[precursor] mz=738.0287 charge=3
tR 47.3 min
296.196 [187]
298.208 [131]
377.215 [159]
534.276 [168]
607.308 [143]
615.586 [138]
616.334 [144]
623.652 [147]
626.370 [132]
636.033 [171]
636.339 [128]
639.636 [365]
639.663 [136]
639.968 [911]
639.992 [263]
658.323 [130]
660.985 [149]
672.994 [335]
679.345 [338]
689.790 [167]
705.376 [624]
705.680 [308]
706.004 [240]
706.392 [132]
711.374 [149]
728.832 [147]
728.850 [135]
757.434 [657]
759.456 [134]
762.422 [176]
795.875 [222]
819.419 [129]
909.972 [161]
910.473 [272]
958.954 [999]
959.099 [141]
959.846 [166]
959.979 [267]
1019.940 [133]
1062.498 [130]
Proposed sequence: VPVPTGAFDGPLHS[+79.9663]PPPPPPR, probability 60%
Peak labels: 958.954: y18++ | 757.434: y7 | 705.376: parent-H3PO4+++ | 639.636: y18+++ | 679.345: b14-H3PO4++ | 910.473: y18-H3PO4++ iso1 | 795.875: y14++ | 296.196: b3 | 909.972: y18-H3PO4++

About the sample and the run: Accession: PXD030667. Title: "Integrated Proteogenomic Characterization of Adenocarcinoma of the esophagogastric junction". The biological source of the sample is Homo sapiens. For digestion, trypsin was used. Measured on autoflex.